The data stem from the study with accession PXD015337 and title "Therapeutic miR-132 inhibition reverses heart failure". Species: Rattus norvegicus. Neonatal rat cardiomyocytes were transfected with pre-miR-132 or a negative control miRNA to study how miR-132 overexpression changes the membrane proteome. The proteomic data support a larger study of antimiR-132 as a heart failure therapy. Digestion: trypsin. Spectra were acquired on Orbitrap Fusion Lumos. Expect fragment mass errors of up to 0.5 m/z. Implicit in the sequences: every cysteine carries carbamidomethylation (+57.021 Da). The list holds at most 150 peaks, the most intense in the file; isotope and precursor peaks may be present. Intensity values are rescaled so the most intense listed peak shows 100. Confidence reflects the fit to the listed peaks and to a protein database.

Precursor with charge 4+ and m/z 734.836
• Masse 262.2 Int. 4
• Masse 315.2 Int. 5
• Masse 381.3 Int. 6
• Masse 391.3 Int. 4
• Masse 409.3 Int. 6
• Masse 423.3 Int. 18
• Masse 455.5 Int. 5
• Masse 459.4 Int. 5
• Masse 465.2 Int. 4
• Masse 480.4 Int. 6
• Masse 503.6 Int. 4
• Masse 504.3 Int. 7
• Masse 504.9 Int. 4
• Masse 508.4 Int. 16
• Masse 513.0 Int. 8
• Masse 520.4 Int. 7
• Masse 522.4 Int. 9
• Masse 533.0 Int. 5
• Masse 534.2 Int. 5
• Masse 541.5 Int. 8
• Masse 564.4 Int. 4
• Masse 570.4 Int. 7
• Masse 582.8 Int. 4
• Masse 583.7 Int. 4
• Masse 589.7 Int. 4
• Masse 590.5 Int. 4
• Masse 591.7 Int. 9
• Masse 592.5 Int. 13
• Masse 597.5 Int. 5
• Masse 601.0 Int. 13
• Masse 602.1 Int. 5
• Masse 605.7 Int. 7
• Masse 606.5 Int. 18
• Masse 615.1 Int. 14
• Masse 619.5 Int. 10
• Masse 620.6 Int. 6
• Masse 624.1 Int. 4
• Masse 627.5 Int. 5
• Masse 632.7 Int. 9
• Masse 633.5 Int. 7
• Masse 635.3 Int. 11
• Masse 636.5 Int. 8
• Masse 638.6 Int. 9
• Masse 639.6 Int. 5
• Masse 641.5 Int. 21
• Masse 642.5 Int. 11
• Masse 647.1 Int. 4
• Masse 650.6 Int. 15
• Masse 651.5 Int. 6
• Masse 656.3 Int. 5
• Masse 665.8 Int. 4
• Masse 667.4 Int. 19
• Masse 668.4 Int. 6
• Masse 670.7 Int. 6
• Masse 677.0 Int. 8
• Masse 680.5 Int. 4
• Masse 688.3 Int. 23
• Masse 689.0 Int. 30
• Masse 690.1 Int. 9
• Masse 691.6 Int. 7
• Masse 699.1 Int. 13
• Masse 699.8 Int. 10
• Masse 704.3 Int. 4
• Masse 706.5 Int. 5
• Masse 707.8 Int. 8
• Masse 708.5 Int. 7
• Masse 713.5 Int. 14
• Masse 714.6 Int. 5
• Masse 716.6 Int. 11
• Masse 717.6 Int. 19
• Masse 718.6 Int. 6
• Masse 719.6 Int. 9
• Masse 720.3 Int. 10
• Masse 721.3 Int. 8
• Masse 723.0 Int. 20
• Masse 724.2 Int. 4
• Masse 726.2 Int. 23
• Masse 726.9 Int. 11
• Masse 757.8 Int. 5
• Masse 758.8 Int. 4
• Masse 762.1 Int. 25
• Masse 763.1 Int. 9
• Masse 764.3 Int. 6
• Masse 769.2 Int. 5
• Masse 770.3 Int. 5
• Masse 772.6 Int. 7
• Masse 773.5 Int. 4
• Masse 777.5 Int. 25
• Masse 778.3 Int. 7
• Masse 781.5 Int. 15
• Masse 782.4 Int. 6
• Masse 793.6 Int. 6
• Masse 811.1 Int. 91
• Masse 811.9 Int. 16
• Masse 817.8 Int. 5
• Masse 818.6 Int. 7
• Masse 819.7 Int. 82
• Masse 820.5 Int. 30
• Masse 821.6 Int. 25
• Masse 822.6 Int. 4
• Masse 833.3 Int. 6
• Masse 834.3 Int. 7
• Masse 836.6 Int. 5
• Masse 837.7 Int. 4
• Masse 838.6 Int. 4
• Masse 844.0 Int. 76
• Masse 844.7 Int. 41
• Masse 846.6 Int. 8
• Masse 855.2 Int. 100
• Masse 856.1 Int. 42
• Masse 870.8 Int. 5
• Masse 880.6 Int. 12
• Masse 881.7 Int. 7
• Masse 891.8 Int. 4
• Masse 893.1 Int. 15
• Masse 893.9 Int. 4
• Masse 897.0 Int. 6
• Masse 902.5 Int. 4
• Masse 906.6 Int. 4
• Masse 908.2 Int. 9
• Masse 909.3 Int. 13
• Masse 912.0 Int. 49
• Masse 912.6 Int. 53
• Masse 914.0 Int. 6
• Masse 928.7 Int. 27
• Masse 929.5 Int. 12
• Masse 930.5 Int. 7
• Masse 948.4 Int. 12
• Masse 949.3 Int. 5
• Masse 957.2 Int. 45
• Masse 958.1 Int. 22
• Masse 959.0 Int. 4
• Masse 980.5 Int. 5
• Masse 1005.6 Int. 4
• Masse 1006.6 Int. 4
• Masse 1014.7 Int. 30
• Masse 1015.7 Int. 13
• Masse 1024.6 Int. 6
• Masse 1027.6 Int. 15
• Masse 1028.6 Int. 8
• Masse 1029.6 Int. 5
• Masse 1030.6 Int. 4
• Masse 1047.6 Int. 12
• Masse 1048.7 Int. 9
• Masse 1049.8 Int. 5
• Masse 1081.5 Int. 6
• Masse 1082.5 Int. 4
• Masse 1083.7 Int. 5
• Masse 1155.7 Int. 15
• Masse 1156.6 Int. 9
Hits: {"RDFTFNQDGFADFPDMVHELHQGGR": 0.90}
Elemental formula: C129H182N38O40S
Intensity explained: 23%
Backbone bonds with an ion: 8 of 24
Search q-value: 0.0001
Protein's organism: Rattus norvegicus
Order taken from the database: R1-N6, P14-R25
Labelled peaks: 513.0 b8^2+, 541.5 b9^2+, 619.5 y16^3+, 667.4 y6 or b5, 688.3 y12^2+, 719.6 y19^3+, 762.1 y13^2+, 781.5 b13^2+ or b6, 819.7 y14^2+, 855.2 y15^2+, 909.3 b7, 928.7 y16^2+, 957.2 y17^2+, 1014.7 y18^2+, 1024.6 b8, 1081.5 b9, 1082.5 b9 iso1